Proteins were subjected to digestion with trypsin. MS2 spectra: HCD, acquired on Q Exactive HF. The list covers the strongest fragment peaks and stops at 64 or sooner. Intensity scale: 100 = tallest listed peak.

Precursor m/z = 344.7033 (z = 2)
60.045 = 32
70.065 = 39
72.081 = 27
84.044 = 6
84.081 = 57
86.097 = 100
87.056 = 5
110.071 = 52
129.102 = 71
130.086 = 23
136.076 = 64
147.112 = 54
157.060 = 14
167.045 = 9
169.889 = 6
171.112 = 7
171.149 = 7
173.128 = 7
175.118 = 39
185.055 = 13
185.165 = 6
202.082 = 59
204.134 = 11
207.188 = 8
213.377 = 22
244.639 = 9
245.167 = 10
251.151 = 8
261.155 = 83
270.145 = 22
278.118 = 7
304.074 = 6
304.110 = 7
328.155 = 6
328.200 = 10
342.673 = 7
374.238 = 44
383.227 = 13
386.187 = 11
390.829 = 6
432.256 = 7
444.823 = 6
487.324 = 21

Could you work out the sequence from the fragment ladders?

Precursor at m/z 344.7033 and 2+, hence neutral mass 687.392 Da.

y series, read from the C-terminus, beginning at water plus a proton (19.018):
y1 147.112: +128.094 = K
y2 204.134: +57.022 = G
y3 261.155: +57.021 = G
y4 374.238: +113.083 = L/I
y5 487.324: +113.086 = L/I
Final y -> MH+: 201.08 = a gap that may be N + S (this step gives no order)

These singly charged ions give only part of the sequence: [gap 201.08]LLGGK. I and L are not distinguished.

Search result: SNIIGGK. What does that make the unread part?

SN accounts for the 201.08 gap (calc. 201.075).
The peptide's calculated mass is 687.392 Da.

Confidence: 0.99
Peak annotations:
- 86.10: imm(L/I)
- 261.16: y3+
- 129.10: y1-H2O+
- 202.08: b2+
- 84.08: imm(K-NH3)
- 147.11: y1+
- 374.24: y4+
- 60.05: a1+
- 130.09: y1-NH3+
- 487.32: y5+
- 185.06: b2-NH3+
- 204.13: y2+
- 171.11: int IG
- 87.06: imm(N)